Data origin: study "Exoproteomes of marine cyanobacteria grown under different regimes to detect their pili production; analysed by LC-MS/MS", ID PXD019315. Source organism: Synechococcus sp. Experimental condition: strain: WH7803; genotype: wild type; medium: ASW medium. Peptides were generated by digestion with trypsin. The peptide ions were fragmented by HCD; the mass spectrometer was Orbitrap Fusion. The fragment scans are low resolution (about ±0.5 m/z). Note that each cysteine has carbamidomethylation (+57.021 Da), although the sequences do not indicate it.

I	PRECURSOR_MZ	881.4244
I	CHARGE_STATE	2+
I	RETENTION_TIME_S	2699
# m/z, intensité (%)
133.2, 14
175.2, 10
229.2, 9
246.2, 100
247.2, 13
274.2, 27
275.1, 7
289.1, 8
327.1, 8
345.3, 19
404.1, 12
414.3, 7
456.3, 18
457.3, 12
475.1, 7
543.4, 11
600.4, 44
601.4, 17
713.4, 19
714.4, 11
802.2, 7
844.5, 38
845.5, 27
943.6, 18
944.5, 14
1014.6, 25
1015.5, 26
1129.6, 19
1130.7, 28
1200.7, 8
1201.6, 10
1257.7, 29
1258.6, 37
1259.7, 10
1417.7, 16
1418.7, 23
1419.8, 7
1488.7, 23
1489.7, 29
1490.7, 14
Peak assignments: y2 or a2 = 246.2, y6 = 600.4, y8 = 844.5, y13 = 1257.7, b2 = 274.2, y8 isotope = 845.5, y10 = 1014.6, y15 = 1488.7, y11 = 1129.6, y7 = 713.4, b3 = 345.3, y4 = 456.3, y9 = 943.6, y6 isotope = 601.4, y14 = 1417.7, a1 = 133.2, y5 = 543.4, y7 isotope = 714.4, y1 = 175.2, b12-H2O = 1201.6, y2-NH3 = 229.2, y12 = 1200.7, b3-H2O = 327.1
Potential peptides: {"CIACGADAVMIGSPIAR": "85%", "CLACGADAVMIGSPIAR": "15%"}
Leucine and isoleucine cannot be told apart here.
Monoisotopic mass: 1760.8372 Da
Error: -1.7 ppm
Share of listed intensity explained: 67%
Measured neutral mass: 1760.834 Da